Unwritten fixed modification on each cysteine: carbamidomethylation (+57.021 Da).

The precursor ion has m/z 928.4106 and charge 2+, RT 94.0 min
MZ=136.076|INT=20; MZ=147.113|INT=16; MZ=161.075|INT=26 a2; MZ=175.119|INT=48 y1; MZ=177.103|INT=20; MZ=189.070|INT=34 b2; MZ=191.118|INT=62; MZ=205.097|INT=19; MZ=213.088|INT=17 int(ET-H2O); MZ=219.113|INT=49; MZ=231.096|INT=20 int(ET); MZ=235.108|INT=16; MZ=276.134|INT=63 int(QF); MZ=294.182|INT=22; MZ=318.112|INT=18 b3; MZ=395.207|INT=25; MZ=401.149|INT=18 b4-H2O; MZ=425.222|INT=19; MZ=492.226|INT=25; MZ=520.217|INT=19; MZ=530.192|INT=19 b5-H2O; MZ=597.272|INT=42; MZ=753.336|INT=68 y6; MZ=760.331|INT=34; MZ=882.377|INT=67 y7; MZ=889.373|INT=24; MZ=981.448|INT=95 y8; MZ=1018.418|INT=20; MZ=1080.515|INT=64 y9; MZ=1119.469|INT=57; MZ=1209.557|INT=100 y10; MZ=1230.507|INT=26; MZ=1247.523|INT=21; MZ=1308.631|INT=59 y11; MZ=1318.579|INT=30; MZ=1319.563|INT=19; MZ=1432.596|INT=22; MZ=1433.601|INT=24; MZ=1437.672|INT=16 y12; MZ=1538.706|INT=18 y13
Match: GMETEVEVVEGMQFDR (high, 99%)
Calculated monoisotopic mass: 1854.8128 Da; Precursor mass error: -3.3 ppm; Cleavages seen: 10 of 15; From protein: Chaperonin GroEL (groEL1, A1B877); Location: 182-197; Measured neutral mass: 1854.807 Da; Residues the ladder does not order: G1-M2, G11-D15

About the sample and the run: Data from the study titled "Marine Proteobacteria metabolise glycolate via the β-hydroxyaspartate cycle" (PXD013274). Taxonomy: Paracoccus denitrificans PD1222. Experimental condition: strain: PD1222; material: cells; time: mid-exponential phase; extract: SDS lysate, tryptic peptides (SP3). Digestion: trypsin. Mass spectrometer: Q Exactive.